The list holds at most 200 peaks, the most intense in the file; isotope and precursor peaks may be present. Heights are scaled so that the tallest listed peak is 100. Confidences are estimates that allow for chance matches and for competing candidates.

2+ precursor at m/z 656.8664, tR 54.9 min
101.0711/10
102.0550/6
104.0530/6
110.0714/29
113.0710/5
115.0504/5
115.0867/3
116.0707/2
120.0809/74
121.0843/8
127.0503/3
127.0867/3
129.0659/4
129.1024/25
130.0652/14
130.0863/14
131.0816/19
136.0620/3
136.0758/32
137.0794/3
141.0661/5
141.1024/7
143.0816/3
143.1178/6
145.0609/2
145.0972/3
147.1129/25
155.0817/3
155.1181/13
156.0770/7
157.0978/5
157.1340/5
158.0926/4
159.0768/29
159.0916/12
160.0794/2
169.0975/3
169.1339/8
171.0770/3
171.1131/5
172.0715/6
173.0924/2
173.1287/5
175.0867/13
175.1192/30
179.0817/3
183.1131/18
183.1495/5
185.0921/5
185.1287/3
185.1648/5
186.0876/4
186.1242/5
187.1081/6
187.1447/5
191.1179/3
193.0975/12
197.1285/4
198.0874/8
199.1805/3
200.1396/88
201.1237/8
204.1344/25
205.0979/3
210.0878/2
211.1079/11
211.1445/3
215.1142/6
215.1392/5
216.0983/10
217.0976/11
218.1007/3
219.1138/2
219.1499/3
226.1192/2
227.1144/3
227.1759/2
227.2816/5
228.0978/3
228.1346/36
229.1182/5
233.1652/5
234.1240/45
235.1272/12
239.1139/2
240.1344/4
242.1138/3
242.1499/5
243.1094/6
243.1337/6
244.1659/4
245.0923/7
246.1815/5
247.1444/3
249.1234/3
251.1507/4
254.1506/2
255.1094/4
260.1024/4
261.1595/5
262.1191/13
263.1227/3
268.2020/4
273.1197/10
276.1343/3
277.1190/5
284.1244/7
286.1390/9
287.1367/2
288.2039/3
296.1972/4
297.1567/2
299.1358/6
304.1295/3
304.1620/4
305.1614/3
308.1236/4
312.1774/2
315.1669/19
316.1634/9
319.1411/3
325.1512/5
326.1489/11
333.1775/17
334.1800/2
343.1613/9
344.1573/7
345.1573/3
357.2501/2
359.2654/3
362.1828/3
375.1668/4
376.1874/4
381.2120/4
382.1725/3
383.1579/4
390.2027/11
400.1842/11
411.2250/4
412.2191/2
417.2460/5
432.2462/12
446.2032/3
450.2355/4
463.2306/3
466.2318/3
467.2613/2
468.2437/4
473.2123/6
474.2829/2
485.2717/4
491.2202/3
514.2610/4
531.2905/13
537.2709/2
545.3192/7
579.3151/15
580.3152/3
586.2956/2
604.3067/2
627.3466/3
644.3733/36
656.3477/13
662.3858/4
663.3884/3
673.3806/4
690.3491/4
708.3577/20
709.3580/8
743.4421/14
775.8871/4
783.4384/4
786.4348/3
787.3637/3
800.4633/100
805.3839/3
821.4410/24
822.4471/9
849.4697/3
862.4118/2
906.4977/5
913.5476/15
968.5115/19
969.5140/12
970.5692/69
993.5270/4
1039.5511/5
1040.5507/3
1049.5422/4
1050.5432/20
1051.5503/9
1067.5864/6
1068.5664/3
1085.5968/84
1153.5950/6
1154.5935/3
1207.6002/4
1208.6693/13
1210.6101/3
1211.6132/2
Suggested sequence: NLDGLGVLNLER, confident
Modifications: none | Monoisotopic mass: 1311.7147 Da | Precursor mass error: +2.7 ppm | Share of listed intensity explained: 33% | Bonds covered: 10 of 11 | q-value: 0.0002 | Measured neutral mass: 1311.718 Da | Order not fixed by the main ion series: N1-L2
Peak labels:
- 102.0550: immonium E
- 158.0926: y1-NH3
- 175.1192: y1
- 200.1396: a2
- 211.1079: b2-NH3
- 228.1346: b2
- 286.1390: int. LDG
- 287.1367: y2-NH3
- 304.1620: y2
- 315.1669: a3
- 325.1512: b3-H2O
- 343.1613: b3
- 382.1725: b4-H2O
- 383.1579: b4-NH3
- 400.1842: b4
- 417.2460: y3
- 514.2610: y4-NH3
- 531.2905: y4
- 627.3466: y5-NH3
- 644.3733: y5
- 743.4421: y6
- 783.4384: y7-NH3
- 800.4633: y7
- 913.5476: y8
- 970.5692: y9
- 1067.5864: y10-H2O
- 1068.5664: y10-NH3
- 1085.5968: y10

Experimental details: For digestion, trypsin was used. MS/MS fragmentation: HCD.